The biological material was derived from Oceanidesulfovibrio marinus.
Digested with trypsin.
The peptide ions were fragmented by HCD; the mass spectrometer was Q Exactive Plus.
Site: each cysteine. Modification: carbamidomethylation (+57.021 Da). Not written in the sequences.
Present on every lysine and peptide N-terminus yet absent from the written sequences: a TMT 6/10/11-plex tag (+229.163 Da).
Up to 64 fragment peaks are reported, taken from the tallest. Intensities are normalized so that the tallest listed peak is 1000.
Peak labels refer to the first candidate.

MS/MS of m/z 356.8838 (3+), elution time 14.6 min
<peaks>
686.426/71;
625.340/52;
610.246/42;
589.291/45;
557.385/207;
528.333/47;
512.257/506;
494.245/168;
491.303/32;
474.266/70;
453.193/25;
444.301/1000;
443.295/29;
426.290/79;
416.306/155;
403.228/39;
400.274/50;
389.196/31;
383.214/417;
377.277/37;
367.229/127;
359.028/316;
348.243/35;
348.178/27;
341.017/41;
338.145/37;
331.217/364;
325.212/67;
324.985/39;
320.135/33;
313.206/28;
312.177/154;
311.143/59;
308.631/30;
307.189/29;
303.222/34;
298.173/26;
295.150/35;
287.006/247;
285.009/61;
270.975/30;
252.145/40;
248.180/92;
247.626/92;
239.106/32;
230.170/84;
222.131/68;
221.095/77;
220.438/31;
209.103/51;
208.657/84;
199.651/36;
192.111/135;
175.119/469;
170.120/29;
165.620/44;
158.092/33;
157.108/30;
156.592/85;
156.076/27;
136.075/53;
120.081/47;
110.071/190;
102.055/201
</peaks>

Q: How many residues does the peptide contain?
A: 7 amino acid residues.

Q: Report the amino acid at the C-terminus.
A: Arginine, written R.

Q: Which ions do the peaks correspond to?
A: 175.119 y_1 +R; 312.177 y_2 +H; 156.592 y_2^2; 383.214 y_3 +A; 192.111 y_3^2; 512.257 y_4 +E; 625.340 y_5 +I; 331.217 b_1 +T; 444.301 b_2 +I; 557.385 b_3 +I; 686.426 b_4 +E; 157.108 y_1-H2O; 158.092 y_1-NH3; 295.150 y_2-NH3; 494.245 y_4-H2O; 247.626 y_4-H2O^2; 426.290 b_2-H2O; 303.222 a_1; 416.306 a_2; 209.103 int(AH); 320.135 int(EAH-H2O); 338.145 int(EAH); 102.055 E immonium; 110.071 H immonium; 230.170 tag ion

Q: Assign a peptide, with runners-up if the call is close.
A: TIIEAHR
Reliability: secure, 99%
Other contenders: none close

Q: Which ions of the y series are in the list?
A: y1, y2, y3, y4 and y5.

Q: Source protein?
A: Uncharacterized protein (DQK91_02305, A0A6P1ZNH0), residues 56 to 62.

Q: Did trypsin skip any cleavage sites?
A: None.

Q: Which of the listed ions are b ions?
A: b1, b2, b3 and b4.